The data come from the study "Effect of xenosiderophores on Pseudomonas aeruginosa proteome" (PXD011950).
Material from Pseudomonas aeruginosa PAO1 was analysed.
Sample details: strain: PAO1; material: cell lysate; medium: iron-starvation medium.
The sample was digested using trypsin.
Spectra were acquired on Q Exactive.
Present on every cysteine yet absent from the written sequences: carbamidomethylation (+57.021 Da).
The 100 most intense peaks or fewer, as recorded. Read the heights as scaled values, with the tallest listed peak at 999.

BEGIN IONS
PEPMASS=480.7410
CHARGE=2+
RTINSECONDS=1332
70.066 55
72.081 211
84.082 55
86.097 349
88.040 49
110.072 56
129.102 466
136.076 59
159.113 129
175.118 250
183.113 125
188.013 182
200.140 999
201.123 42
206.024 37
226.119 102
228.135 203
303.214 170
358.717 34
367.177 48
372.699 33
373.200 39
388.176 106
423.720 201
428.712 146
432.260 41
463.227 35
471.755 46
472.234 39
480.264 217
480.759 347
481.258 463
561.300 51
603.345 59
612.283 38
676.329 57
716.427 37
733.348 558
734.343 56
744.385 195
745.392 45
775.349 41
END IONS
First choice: NLGDEEKR [99%]
Modifications: none | Calculated mass: 959.4672 Da | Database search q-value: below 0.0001 | Precursor neutral mass: 959.467 Da | Residues the ladder does not order: none
Peak labels: 175.12 (y1); 303.21 (y2); 432.26 (y3); 561.30 (y4); 676.33 (y5); 733.35 (y6); 367.18 (y6++); 423.72 (y7++); 228.14 (b2); 200.14 (a2); 472.23 (prec-NH3++); 84.08 (imm K-NH3); 86.10 (imm L/I); 88.04 (imm D)